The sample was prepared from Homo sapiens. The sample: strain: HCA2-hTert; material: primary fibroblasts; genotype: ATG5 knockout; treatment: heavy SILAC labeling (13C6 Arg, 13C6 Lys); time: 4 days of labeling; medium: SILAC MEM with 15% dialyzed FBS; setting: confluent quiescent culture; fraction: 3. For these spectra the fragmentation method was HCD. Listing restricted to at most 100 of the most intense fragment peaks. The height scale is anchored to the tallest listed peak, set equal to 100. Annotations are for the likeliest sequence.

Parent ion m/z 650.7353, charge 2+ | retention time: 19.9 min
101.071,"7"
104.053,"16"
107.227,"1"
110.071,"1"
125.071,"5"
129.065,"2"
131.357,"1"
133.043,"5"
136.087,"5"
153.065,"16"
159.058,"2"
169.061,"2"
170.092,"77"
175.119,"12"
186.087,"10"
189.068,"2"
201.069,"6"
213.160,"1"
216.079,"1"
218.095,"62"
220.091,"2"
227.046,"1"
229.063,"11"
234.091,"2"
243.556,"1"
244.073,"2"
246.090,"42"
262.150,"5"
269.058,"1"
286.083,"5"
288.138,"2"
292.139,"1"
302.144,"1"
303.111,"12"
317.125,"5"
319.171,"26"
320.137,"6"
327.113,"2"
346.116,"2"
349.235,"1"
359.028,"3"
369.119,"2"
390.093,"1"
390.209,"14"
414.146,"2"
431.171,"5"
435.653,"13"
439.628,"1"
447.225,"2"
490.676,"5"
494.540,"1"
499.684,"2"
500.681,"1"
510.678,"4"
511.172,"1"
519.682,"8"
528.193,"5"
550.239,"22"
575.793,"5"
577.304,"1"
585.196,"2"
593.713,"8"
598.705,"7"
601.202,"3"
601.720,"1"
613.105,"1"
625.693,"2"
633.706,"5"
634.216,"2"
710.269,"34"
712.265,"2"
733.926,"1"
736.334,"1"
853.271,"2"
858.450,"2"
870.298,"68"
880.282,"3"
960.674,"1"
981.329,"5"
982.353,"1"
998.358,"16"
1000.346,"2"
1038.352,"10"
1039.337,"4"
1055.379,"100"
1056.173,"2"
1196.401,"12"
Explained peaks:
imm(Q): 101.071
imm(M): 104.053
internal AG: 129.065
imm(C(cam)): 133.043
y1+: 175.119
internal GQ: 186.087
internal MG: 189.068
a2+: 218.095
b2-NH3+: 229.063
b2+: 246.090
y2+: 262.150
b3-NH3+: 286.083
y3-NH3+: 302.144
b3+: 303.111
internal MGQ: 317.125
y3+: 319.171
internal GQC[+57.0215]: 346.116
y4+: 390.209
b4-NH3+: 414.146
b4+: 431.171
y7++: 435.653
y8-H2O++: 490.676
y8++: 499.684
y9-NH3++: 519.682
y9++: 528.193
y5+: 550.239
y10-NH3++: 585.196
y10++: 593.713
y6+: 710.269
y7-NH3+: 853.271
y7+: 870.298
y8-NH3+: 981.329
y8+: 998.358
y9-NH3+: 1038.352
y9+: 1055.379
Peptide: NMGQC[+57.0215]C[+57.0215]C[+57.0215]AGSR (0.99)
Elemental formula: C45H77N19O18S4
Calculated monoisotopic mass: 1299.4577 Da
Mass error: -1.3 ppm
Intensity explained: 72%
Protein's organism: Homo sapiens
Precursor neutral mass: 1299.456 Da